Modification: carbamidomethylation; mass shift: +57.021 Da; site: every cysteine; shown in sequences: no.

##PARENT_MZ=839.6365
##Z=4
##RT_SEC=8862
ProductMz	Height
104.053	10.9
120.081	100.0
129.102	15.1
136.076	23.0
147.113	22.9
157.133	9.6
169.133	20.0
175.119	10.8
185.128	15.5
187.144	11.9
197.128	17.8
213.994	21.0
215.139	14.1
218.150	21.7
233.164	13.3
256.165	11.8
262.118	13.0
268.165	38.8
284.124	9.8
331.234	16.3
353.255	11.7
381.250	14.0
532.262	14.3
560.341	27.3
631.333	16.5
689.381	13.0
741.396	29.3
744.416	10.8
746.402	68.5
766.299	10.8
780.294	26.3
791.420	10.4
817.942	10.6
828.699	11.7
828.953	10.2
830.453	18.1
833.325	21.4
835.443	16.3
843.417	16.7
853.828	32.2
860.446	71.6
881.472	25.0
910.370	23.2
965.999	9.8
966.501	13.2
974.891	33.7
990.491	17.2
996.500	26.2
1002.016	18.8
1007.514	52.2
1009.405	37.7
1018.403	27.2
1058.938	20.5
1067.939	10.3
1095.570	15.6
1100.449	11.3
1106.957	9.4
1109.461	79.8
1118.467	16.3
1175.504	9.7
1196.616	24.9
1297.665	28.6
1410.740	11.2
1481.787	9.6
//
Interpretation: MGNEYTHPDDFDHFIESVTLFNGETQLAK, confident
PTMs: none
Monoisotopic mass: 3354.5139 Da
Mass error: +0.9 ppm
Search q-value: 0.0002
Measured neutral mass: 3354.517 Da
Annotation:
104.053: imm. M
120.081: imm. F
129.102: y1-H2O
136.076: imm. Y
147.113: y1
157.133: int. LA-CO
185.128: int. LA
187.144: int. TL-CO
197.128: int. TL-H2O
215.139: int. TL
218.150: y2
262.118: int. FN
331.234: y3
560.341: y5
689.381: y6
746.402: y7
780.294: b13++
833.325: b7
843.417: y8-NH3
853.828: b14++
860.446: y8
910.370: b15++
974.891: b16++
990.491: y9-NH3
1007.514: y9
1009.405: b17-H2O++
1018.403: b17++
1058.938: b18-H2O++
1067.939: b18++
1109.461: b19-H2O++
1118.467: b19++

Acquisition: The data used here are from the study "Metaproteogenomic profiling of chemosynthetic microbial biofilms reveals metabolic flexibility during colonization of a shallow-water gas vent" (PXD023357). Sample details: organism: microbial mat metagenome (Epsilon- and Gammaproteobacteria); material: filamentous microbial biofilm; setting: shallow-water marine gas vent, about 3 m depth; extract: total protein, Laemmli buffer and urea, in-gel trypsin digest; method: label-free nanoLC-MS/MS, C18, Q Exactive HF, data-dependent acquisition. Cleavage enzyme: trypsin.